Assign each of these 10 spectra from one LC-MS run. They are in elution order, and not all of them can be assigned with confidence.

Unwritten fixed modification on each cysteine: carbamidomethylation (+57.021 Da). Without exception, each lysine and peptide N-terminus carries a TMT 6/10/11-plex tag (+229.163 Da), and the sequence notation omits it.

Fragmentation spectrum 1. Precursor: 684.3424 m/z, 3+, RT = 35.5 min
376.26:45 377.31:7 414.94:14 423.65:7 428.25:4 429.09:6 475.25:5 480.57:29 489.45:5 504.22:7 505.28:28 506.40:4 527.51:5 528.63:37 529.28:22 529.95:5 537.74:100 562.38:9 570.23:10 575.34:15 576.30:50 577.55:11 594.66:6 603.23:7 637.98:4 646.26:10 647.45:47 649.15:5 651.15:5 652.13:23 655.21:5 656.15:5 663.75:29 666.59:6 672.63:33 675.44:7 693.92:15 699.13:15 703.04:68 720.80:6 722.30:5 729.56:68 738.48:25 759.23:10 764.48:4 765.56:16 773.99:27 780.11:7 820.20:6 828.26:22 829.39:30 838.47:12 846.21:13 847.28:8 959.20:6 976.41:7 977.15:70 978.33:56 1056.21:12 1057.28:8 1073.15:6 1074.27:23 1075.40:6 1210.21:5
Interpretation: NTDQASMPDNTAAQ[+0.9840]K (0.98)
Molecular formula: C78[13C]8H141N21[15N]2O32S
Monoisotopic mass: 2050.0043 Da
Precursor error: +0.5 ppm
Identified fragments: y1 (376.26), y1 isotope (377.31), y2 (505.28), y2 isotope (506.40), b8-H2O++ or y8-H2O++ (528.63), y8++ or b8++ (537.74), y3 (576.30), y9++ (603.23), y4 (647.45), b10++ (652.13), b11-H2O++ (693.92), b11++ (703.04), b12++ (738.48), b5 (759.23), b13++ (773.99), b6-H2O (828.26), b14++ (838.47), b6 (846.21), b6 isotope (847.28), b7 or y7 (977.15), b8 or y8 (1074.27)

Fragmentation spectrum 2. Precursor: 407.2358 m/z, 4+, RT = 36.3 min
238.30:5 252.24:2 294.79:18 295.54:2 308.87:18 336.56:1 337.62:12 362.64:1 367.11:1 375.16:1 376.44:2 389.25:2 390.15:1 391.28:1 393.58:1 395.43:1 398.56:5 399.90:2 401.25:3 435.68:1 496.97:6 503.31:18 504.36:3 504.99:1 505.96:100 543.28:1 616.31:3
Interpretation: CIIPN[+0.9840]HEKR (0.90)
Molecular formula: C65[13C]8H122N18[15N]2O19S
Monoisotopic mass: 1624.9125 Da
Precursor error: +1.0 ppm
Identified fragments: b3++ (308.87), y6+++ (337.62), y4++ (399.90), y6-H2O++ (496.97), b2 (503.31), b2 isotope (504.36), y6++ (505.96), b3 (616.31)

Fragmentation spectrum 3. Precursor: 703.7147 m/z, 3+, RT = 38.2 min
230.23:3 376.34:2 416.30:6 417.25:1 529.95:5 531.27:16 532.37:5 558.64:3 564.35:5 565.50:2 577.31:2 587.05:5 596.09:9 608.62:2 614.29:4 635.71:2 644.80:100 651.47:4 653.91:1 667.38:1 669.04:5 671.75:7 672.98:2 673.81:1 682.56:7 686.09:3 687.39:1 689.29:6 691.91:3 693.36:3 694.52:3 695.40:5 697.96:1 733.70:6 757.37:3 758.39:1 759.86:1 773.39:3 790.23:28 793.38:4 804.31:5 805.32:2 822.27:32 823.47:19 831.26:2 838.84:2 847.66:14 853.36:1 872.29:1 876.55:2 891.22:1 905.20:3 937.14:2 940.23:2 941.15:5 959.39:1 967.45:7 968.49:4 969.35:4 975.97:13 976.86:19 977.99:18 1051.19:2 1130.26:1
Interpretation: ADDLGKGGN[+0.9840]EESTK (0.95)
Molecular formula: C80[13C]12H152N19[15N]3O33
Monoisotopic mass: 2108.1206 Da
Precursor error: +0.8 ppm
Identified fragments: y1 (376.34), b2 (416.30), b2 isotope (417.25), b6++ (529.95), b3 (531.27), b3 isotope (532.37), y3 (564.35), y3 isotope (565.50), b8++ (587.05), b9++ (644.80), y4 (693.36), y10++ (733.70), b11++ (773.39), y11++ (790.23), y5 (822.27), y5 isotope (823.47), y12++ (847.66), y13++ (905.20)

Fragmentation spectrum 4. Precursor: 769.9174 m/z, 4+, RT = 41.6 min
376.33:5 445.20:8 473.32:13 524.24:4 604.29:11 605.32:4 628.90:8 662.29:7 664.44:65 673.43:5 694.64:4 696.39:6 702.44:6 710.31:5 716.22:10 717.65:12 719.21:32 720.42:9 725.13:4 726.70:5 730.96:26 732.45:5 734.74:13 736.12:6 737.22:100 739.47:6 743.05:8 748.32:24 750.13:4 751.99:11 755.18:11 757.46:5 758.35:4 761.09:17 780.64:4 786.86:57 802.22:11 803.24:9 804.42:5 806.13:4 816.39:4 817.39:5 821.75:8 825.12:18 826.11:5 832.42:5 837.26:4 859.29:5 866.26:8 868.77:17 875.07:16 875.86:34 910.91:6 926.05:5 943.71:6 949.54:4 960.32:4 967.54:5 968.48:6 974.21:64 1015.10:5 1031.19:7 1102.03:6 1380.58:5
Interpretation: ASTDN[+0.9840]SPSSKAEDAPAKEEPK (0.90)
Molecular formula: C120[13C]16H222N28[15N]4O47
Monoisotopic mass: 3075.6383 Da
Precursor error: +0.7 ppm
Identified fragments: y1 (376.33), y2 (473.32), b4 (604.29), b4 isotope (605.32), y7++ (628.90), y8++ (664.44), b10++ (717.65), b5 (719.21), y10++ or y16+++ (786.86), y17+++ (825.12), b19+++ (868.77), b13++ (875.86), b14++ (910.91)

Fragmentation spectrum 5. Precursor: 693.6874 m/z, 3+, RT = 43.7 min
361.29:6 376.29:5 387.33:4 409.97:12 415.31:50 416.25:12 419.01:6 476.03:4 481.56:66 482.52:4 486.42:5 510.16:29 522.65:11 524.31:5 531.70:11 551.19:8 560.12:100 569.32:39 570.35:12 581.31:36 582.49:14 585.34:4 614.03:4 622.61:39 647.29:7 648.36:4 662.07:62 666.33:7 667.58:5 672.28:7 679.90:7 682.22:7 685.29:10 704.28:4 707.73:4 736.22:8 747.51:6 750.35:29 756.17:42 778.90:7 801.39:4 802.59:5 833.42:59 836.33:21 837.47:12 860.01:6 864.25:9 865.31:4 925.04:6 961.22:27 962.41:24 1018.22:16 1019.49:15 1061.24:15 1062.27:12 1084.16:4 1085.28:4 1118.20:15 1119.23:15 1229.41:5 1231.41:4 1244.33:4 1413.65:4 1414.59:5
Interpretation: GQPGPP[+15.9949]GPQGPP[+15.9949]GIGYEGR (0.70)
Identified fragments: b2 (415.31), b2 isotope (416.25), y9++ (481.56), y10++ (510.16), b9-H2O++ or b9-NH3++ (522.65), b9++ (531.70), b10++ (560.12), b4 (569.32), b4 isotope (570.35), y5 (581.31), y5 isotope (582.49), y12++ (622.61), b5 (666.33), b14++ (750.35), y15++ (756.17), b7 (836.33), b7 isotope (837.47), b16++ (860.01), y8 (864.25), y8 isotope (865.31), y9 (961.22), y10 (1018.22), b9 (1061.24), b9 isotope (1062.27), b10 (1118.20), y14 (1413.65), y14 isotope (1414.59)

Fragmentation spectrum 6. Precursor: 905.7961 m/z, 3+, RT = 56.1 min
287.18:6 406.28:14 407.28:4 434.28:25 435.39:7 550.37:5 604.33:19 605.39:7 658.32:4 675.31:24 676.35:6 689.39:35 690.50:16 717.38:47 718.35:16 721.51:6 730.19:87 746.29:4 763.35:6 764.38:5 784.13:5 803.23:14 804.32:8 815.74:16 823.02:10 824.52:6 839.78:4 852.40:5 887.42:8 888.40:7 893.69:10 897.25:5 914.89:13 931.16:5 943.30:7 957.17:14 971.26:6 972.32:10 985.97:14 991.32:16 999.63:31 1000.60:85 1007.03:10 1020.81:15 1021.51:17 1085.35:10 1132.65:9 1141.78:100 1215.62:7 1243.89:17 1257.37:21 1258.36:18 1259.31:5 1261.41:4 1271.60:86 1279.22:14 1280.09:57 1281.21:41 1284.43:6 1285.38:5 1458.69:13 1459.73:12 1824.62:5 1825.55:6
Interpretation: GFP[+15.9949]GLP[+15.9949]GPSGEP[+15.9949]GKQGAP[+15.9949]GASGDR (0.70)
Identified fragments: b1 (287.18), a2 (406.28), b2 or y4 (434.28), b4 (604.33), b4 isotope (605.39), y7-NH3 (658.32), y7 (675.31), y7 isotope (676.35), a5 (689.39), b5 (717.38), b5 isotope (718.35), y13++ (730.19), y8 (746.29), y9 (803.23), y9 isotope (804.32), y15++ (823.02), b7 (887.42), y17++ (914.89), b15++ (957.17), b16++ (985.97), y19++ (999.63), b17++ (1021.51), y21++ (1085.35), b20-H2O++ or y22-H2O++ (1132.65), b20++ or y22++ (1141.78), b23++ (1271.60), y13 (1458.69), y13 isotope (1459.73)

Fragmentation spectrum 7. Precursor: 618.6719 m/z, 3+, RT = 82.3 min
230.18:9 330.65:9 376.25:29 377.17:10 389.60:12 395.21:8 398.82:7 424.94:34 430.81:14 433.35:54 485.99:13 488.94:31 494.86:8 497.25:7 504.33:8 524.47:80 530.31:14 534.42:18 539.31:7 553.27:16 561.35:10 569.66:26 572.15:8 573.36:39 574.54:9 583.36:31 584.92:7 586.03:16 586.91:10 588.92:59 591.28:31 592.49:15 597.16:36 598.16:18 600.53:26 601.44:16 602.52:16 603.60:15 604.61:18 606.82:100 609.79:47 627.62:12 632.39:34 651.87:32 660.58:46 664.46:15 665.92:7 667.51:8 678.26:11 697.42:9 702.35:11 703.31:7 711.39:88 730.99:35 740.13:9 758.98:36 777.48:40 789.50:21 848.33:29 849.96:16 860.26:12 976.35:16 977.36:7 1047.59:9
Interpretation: GYDVIAQAQ[+0.9840]SGTGK (0.95); GYDVIAQ[+0.9840]AQSGTGK (0.05)
The site of the modification is ambiguous.
Molecular formula: C75[13C]8H134N18[15N]2O27
Monoisotopic mass: 1852.9936 Da
Precursor error: +0.1 ppm
Identified fragments, assuming the first: y1 (376.25), y1 isotope (377.17), y2 (433.35), b7++ (488.94), y8-H2O++ (494.86), b8++ (524.47), y3 (534.42), y9++ (539.31), b9++ (588.92), y4 (591.28), b10++ (632.39), b11-H2O++ (651.87), b4 (664.46), y5 (678.26), b12++ (711.39), b13-H2O++ (730.99), b13++ (740.13), b5 (777.48), y6-H2O (789.50), b6 (848.33), b7 (976.35), b7 isotope (977.36), b8 (1047.59)

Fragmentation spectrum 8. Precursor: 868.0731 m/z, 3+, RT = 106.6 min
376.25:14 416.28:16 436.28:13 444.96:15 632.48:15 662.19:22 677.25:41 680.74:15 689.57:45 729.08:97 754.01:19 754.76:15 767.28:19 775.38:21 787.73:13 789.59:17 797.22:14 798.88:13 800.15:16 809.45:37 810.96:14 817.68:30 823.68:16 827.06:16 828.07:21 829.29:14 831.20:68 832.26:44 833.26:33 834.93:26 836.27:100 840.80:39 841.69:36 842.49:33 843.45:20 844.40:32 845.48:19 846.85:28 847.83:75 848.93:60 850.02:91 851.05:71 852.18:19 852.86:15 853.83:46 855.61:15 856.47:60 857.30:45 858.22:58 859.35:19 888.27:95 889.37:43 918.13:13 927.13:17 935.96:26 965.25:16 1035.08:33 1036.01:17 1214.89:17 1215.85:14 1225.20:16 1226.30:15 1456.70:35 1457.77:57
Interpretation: GGNFGFGDSR[+0.9840]GGGGNFGPGPGSNFR (0.35)
Identified fragments: y8++ (416.28), y3 (436.28), y13++ (632.48), b5 (662.19), y6 (677.25), y15++ (689.57), b15-H2O++ (775.38), b6 (809.45), y8 (831.20), y8 isotope (832.26), b16++ (858.22), y9 (888.27), y9 isotope (889.37), y10 (1035.08), y10 isotope (1036.01), b24++ (1214.89)

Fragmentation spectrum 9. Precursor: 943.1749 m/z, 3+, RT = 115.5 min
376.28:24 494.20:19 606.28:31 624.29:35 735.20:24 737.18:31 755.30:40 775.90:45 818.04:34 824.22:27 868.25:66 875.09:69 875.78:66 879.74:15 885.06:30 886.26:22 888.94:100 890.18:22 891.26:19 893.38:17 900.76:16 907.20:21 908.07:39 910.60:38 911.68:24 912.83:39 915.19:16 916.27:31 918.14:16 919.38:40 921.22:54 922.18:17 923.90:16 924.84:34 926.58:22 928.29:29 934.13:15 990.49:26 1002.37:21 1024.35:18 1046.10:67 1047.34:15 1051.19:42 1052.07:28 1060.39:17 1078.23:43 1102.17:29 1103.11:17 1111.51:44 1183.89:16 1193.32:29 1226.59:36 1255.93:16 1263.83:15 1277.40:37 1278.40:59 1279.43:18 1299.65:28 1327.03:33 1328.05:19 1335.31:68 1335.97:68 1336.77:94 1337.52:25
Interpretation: ACYLSINPQ[+0.9840]KDETLETEK (0.70); ACYLSIN[+0.9840]PQKDETLETEK (0.25)
The site of the modification is ambiguous.
Identified fragments, assuming the first: y1 (376.28), y3 (606.28), y4 (735.20), b4 (737.18), y9++ (775.90), b10++ (818.04), b5 (824.22), b11++ (875.09), y11++ (888.94), b13++ (990.49), y13++ (1002.37), y14++ (1046.10), b7 (1051.19), b7 isotope (1052.07), y7-H2O (1060.39), y7 (1078.23), b15++ (1111.51), y16++ (1183.89), y8 (1193.32), b17++ (1226.59), y17++ (1263.83), b9 (1277.40)

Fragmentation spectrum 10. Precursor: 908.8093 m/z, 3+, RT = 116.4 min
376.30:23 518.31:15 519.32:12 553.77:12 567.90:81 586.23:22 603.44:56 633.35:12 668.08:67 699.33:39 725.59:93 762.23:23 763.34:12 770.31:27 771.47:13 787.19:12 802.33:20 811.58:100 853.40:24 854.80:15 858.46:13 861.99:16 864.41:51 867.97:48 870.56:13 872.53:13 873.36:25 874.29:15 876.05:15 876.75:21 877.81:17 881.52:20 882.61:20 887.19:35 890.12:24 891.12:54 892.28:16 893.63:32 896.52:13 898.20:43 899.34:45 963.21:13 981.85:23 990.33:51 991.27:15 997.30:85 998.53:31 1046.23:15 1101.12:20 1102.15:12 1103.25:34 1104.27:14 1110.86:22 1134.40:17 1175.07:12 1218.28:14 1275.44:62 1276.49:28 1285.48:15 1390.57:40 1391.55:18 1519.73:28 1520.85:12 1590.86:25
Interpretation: DLGALAQVHAEN[+0.9840]GDIVEEEQK (0.98)
Molecular formula: C111[13C]8H192N28[15N]2O42
Monoisotopic mass: 2723.4019 Da
Precursor error: +1.5 ppm
Identified fragments: y1 (376.30), b9++ (567.90), b4 (586.23), b10++ (603.44), y3 (633.35), b11++ (668.08), b5 (699.33), b12++ (725.59), y4 (762.23), y4 isotope (763.34), b6 (770.31), b6 isotope (771.47), b14-H2O++ (802.33), b14++ (811.58), y13++ (864.41), b15++ (867.97), y5-H2O (873.36), y5-H2O isotope (874.29), y5 (891.12), y5 isotope (892.28), b7 (898.20), b17++ (981.85), y6 (990.33), y6 isotope (991.27), b8 (997.30), b18++ (1046.23), y7 (1103.25), y7 isotope (1104.27), b19++ (1110.86), b9 (1134.40), b20++ (1175.07), y8 (1218.28), y9 (1275.44), y9 isotope (1276.49), y10 (1390.57), y10 isotope (1391.55), y11 (1519.73), y11 isotope (1520.85)

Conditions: In terms of species, the sample is from Homo sapiens. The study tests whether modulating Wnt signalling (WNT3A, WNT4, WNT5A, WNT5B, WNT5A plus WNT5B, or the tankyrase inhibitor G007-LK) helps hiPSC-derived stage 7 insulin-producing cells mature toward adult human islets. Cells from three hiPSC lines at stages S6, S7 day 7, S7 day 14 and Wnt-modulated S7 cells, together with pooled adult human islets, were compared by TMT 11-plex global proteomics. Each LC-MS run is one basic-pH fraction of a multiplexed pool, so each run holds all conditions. Cleavage enzyme: trypsin. Fragmentation was carried out by CID, with Orbitrap Fusion as the instrument. Fragment m/z values are accurate only to about 0.5.